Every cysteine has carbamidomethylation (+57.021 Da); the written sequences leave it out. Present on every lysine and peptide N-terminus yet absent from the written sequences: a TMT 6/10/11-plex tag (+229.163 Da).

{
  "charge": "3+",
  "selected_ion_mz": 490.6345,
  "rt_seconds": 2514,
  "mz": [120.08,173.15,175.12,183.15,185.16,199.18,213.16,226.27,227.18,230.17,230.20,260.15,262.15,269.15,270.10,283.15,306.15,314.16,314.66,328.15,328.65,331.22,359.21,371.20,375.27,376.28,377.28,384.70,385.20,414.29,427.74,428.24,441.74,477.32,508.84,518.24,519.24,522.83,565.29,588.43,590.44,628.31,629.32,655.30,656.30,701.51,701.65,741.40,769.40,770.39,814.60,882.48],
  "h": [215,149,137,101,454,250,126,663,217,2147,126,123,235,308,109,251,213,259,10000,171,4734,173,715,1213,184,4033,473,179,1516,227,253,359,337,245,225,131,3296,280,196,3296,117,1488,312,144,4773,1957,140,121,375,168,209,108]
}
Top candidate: ECHLLVLK
Match confidence: confident, 99%
Also possible: none
Modified residues: only the fixed ones; Elemental formula: C61[13C]8H118N14[15N]2O16S; Matched intensity: 63%; Bonds covered: 6 of 7; Precursor neutral mass: 1468.882 Da; Order not fixed by the main ion series: V6-L7
Identified fragments:
656.30 b3
328.65 b3++
376.28 y1
519.24 b2
588.43 y3
230.17 cleaved tag
701.51 y4
385.20 b4++
628.31 a3
359.21 b1
185.16 internal LV-CO
769.40 b4
441.74 b5++
199.18 internal LL-CO
227.18 internal LL
814.60 y5
331.22 a1
213.16 internal LV
882.48 b5

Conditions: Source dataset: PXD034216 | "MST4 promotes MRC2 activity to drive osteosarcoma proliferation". Sample: Homo sapiens. The proteins had been digested by trypsin. Fragmentation was carried out by HCD, with Orbitrap Fusion as the instrument.